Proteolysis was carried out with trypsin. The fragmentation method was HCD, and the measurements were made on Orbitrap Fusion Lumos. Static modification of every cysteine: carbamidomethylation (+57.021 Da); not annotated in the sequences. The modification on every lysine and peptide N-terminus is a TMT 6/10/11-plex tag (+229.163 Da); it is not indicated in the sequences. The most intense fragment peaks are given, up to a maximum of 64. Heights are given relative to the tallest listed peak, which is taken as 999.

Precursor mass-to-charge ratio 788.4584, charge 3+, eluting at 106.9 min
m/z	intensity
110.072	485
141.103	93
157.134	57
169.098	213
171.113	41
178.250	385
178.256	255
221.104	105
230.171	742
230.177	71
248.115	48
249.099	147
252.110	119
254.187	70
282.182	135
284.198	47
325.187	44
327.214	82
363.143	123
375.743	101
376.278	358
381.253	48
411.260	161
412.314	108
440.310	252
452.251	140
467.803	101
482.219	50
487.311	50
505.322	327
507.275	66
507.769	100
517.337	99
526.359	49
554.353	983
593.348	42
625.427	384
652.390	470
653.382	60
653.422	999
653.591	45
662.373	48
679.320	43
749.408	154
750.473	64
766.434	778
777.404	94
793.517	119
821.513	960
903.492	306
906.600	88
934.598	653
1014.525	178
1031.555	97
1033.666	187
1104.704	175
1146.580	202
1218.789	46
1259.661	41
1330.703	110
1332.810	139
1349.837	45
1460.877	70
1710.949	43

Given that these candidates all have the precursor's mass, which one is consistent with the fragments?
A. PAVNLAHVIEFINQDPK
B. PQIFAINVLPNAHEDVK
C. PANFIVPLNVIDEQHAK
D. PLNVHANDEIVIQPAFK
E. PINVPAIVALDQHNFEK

Answer: E

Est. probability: 0.99
Matched peaks:
ion	m/z
Imm-H	110.07
internal-PA-CO	141.10
internal-PA	169.10
internal-VA	171.11
tag ion	230.17
internal-HN	252.11
internal-PAI	282.18
internal-AIV	284.20
y1	376.28
internal-VPAI	381.25
a2	412.31
b2	440.31
y5^2	452.25
y2-H2O	487.31
y2	505.32
y6-H2O^2	507.28
y6-NH3^2	507.77
a3	526.36
b3	554.35
a4	625.43
y3	652.39
b4	653.42
y4-NH3	749.41
b5	750.47
y4	766.43
a6	793.52
b6	821.51
y5	903.49
a7	906.60
b7	934.60
y6-NH3	1014.53
y6	1031.56
b8	1033.67
b9	1104.70
y7	1146.58
y8	1259.66
y9	1330.70
b11	1332.81
b12	1460.88
y13	1710.95